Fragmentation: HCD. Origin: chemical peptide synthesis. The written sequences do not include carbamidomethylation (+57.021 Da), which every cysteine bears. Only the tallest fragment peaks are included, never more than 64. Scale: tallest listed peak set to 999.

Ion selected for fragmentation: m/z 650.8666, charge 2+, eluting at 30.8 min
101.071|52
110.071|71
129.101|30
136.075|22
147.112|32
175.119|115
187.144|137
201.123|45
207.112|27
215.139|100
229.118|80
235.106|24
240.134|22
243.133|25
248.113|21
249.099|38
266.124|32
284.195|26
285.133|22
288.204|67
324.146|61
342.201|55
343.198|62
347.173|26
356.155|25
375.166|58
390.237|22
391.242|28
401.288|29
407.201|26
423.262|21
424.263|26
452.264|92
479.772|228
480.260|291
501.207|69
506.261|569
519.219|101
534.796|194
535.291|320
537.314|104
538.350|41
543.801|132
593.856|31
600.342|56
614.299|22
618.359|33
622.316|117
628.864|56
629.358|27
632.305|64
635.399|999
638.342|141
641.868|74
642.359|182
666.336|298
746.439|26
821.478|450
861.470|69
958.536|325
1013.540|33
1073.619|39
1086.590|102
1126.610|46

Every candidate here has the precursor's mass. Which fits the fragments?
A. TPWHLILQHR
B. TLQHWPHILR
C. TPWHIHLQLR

Candidate B. Matched b and y ion counts: 3 for A, 17 for B and 5 for C.

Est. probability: 0.99
Fragment ions:
y5	635.399
y6	821.478
y7	958.536
y8-NH3++	535.291
b5	666.336
b4	480.260
y7++	479.772
precursor-NH3++	642.359
a5	638.342
a2	187.144
y8++	543.801
y1	175.119
y8	1086.590
b2	215.139
a4	452.264
precursor-H2O++	641.868
imm H	110.071
y2	288.204
b3	343.198
int. HW	324.146
y9++	600.342
imm Q	101.071
b9	1126.610
y4	538.350
b8	1013.540
int. QH	266.124
y3	401.288